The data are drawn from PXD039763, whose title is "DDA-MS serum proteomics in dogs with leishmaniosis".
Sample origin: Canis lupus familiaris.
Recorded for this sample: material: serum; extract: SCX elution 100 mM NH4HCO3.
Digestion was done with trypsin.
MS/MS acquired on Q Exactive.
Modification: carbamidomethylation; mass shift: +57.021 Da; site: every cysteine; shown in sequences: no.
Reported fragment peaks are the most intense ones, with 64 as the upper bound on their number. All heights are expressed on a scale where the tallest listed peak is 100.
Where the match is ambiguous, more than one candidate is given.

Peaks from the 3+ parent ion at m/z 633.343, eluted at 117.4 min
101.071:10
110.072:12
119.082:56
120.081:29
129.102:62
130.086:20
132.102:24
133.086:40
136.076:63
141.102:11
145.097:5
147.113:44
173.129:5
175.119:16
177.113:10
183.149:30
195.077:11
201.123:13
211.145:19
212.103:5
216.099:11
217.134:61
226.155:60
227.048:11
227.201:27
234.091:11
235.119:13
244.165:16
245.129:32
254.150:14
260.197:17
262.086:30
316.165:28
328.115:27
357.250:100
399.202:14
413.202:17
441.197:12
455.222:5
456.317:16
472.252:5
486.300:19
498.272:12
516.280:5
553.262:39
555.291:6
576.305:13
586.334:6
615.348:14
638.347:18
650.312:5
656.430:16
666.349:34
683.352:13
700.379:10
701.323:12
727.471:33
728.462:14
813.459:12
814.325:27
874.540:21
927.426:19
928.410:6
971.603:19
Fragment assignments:
| m/z | ion |
|---|---|
| 120.081 | imm(F) |
| 129.102 | y1-H2O |
| 130.086 | y1-NH3 |
| 147.113 | y1 |
| 234.091 | a2 |
| 260.197 | y2 |
| 262.086 | b2 |
| 316.165 | internal-PFA |
| 328.115 | internal-PDD |
| 357.250 | y3 |
| 441.197 | internal-PDDI |
| 456.317 | y4 |
| 486.300 | y9++ |
| 516.280 | internal-PFATV |
| 553.262 | internal-PKPDD |
| 615.348 | internal-PFATVV |
| 656.430 | y6 |
| 666.349 | internal-PKPDDI |
| 727.471 | y7 |
| 874.540 | y8 |
| 927.426 | b8 |
Suggested sequence: TCPKPDDIPFATVVPLK
Chance of being right: 99%
Modifications: only the fixed ones
Molecular formula: C87H140N20O25S
Theoretical neutral mass: 1897.0019 Da
Bond coverage: 9 of 16
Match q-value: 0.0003
Taxon: Canis lupus
Measured neutral mass: 1897.007 Da
Order not shown by the fragments: T1-C2, P3-I8, T12-V13